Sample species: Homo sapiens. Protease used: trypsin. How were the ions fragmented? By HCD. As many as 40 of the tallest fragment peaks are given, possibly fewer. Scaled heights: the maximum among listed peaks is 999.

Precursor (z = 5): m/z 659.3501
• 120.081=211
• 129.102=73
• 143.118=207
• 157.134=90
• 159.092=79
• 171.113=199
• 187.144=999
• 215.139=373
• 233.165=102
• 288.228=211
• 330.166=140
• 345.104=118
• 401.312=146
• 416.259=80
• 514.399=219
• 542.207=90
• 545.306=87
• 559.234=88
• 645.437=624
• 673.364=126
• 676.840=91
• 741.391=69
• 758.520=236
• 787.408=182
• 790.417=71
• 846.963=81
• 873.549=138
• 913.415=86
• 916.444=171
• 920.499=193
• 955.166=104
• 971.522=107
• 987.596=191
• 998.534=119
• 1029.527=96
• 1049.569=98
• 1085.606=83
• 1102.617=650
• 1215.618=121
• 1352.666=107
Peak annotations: 120.081 is immonium F | 143.118 is a2 | 159.092 is immonium W | 171.113 is b2 | 416.259 is y3 | 545.306 is b6 | 673.364 is y6 | 676.840 is y11^2 | 787.408 is y7 | 790.417 is y13^2 | 846.963 is y14^2 | 916.444 is y8 | 920.499 is y15^2 | 998.534 is y17^2 | 1029.527 is y9 | 1215.618 is y10 | 1352.666 is y11
Putative peptide: VAIFGGTHGNELTGVFLVKHWLENGAEIQR, fairly confident, 90%
Modifications: none
Monoisotopic mass: 3291.7153 Da
Error: -0.4 ppm
Bond coverage: 13 of 29
From protein: Aspartoacylase (ASPA, P45381)
Taxon: Homo sapiens
Neutral mass: 3291.714 Da
Order taken from the database: V1-A2, I3-G6, T7-T13, G14-V15, V18-K19, G25-E27, I28-R30